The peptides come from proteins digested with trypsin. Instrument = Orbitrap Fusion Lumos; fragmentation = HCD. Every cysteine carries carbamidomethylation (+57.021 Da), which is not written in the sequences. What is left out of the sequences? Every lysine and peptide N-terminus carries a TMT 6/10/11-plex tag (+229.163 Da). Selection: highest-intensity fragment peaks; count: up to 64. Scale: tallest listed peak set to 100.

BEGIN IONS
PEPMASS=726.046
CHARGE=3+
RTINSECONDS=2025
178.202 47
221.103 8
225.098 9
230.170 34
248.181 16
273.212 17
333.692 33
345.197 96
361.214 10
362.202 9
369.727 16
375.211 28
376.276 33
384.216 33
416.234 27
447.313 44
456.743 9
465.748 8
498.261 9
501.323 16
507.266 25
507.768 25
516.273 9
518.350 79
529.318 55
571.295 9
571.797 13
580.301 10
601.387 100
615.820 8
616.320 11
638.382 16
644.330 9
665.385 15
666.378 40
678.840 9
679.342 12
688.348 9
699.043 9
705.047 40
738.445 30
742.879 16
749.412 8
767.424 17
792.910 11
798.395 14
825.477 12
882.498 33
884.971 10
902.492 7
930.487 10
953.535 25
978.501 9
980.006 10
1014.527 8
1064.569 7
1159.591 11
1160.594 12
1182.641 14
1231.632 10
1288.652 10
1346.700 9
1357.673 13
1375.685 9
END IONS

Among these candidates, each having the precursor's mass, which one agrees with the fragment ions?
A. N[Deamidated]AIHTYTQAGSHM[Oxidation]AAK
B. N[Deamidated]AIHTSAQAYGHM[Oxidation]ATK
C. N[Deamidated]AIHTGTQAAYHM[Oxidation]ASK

(A)
For the b and y ions, the match counts are 18 for A, 9 for B and 8 for C.

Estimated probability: 0.99
Assigned peaks:
y4-CH4SO	601.39
b1	345.20
y3	518.35
b3	529.32
y2	447.31
b4	666.38
whole tag	230.17
y1	376.28
y7-CH4SO	882.50
b4^2	333.69
b5^2	384.22
y5-CH4SO	738.45
b5-H2O^2	375.21
b2	416.23
b7-H2O^2+i	507.77
b7-H2O^2	507.27
y8-CH4SO	953.54
b5	767.42
a4	638.38
a3	501.32
y4	665.39
y10-CH4SO	1182.64
b8+i	1160.59
b11-H2O^2+i	679.34
y6-CH4SO	825.48
b9^2+i	616.32
b8	1159.59
b6	930.49
b8^2	580.30
b10^2	644.33
b8-H2O^2	571.30
b7^2	516.27
b6-H2O^2	456.74
b11-H2O^2	678.84
internal SH	225.10
b5-H2O	749.41
b6^2	465.75
b9^2	615.82
a6	902.49